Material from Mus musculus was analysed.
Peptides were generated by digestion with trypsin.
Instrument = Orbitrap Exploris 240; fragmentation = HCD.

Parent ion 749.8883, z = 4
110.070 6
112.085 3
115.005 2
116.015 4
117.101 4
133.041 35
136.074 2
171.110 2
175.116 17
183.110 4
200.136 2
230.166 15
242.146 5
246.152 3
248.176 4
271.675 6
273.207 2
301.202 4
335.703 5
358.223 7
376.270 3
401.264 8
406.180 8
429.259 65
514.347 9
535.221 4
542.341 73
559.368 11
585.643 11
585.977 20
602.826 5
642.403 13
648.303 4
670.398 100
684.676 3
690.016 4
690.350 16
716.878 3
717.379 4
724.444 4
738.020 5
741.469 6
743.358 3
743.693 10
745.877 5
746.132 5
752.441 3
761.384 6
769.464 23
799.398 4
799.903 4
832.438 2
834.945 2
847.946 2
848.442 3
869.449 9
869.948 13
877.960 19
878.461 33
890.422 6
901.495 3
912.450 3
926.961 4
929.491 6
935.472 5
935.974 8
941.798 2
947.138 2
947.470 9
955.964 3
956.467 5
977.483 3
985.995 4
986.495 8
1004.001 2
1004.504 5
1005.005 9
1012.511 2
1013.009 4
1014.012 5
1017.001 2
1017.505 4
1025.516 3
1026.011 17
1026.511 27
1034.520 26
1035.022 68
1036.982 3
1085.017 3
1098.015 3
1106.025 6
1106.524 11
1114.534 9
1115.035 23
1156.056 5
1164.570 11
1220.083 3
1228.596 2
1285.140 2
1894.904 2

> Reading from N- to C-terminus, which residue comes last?
That is arginine (R).

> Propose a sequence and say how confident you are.
(tmt)-AGALQVC(cam)PTDSYTK(tmt)RELIEC(cam)AR
Match confidence: 99%

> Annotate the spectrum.
112.085 -> immonium R-NH3, 133.041 -> immonium C(cam), 136.074 -> immonium Y, 175.116 -> y1, 230.166 -> cleaved tag, 242.146 -> LQ internal, 246.152 -> y2, 273.207 -> a1, 301.202 -> b1, 358.223 -> b2, 401.264 -> a3, 406.180 -> y3, 429.259 -> b3, 514.347 -> a4, 535.221 -> y4, 542.341 -> b4, 585.643 -> y12^3, 585.977 -> y12^3+i, 642.403 -> a5, 648.303 -> y5, 670.398 -> b5, 690.016 -> y15^3, 741.469 -> a6, 743.358 -> y16^3, 752.441 -> b6-NH3, 761.384 -> y6, 769.464 -> b6, 869.449 -> y12-NH3^2, 869.948 -> y12-NH3^2+i, 877.960 -> y12^2, 878.461 -> y12^2+i, 890.422 -> y7, 901.495 -> a7, 926.961 -> y13-NH3^2, 929.491 -> b7, 935.472 -> y13^2, 935.974 -> y13^2+i, 977.483 -> y14-NH3^2, 985.995 -> y14^2, 986.495 -> y14^2+i, 1025.516 -> y15-H2O^2, 1026.011 -> y15-NH3^2, 1026.511 -> y15-NH3^2+i, 1034.520 -> y15^2, 1106.025 -> y16-NH3^2, 1106.524 -> y16-NH3^2+i, 1114.534 -> y16^2, 1115.035 -> y16^2+i

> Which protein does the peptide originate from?
Talin-2 (Tln2, Q71LX4), residues 1846 to 1867.

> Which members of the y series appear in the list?
y1, y2, y3, y4, y5, y6, y7, y12, y13, y14, y15 and y16.